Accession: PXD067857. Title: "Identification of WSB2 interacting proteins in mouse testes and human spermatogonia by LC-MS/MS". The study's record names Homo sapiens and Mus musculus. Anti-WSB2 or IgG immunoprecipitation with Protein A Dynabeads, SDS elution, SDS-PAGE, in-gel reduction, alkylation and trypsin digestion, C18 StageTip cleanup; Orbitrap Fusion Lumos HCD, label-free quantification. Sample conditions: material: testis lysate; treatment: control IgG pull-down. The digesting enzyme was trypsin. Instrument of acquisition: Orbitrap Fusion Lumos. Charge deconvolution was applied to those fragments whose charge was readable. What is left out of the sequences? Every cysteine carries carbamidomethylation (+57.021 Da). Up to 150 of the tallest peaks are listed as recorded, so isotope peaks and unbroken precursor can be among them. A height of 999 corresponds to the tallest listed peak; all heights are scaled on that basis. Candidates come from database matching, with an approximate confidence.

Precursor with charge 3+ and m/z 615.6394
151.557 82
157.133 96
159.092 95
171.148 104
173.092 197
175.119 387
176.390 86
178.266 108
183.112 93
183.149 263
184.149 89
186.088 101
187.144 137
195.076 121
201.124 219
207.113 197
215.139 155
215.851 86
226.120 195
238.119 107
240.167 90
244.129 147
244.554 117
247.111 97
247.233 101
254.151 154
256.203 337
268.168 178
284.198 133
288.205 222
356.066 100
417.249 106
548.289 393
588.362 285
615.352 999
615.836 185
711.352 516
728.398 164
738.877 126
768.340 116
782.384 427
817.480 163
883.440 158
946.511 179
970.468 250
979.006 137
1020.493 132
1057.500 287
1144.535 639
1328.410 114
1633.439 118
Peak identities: y1 = 175.119; y2 = 288.205; y3 = 417.249; y4 = 548.289; y5 = 711.352; y6 = 782.384; y7 = 883.440; y8 = 970.468; y9 = 1057.500; y10 = 1144.535; b2 = 173.092; b3-H2O = 268.168; TL-CO internal = 187.144; TL internal = 215.139; DK internal = 244.129
Likeliest peptide: ATLTADKSSSTAYMELR (confidence 99%)
Modifications: none
Chemical formula: C77H129N21O29S
Share of listed intensity explained: 42%
Precursor neutral mass: 1843.896 Da
Order taken from the database: A1-T2, L3-K7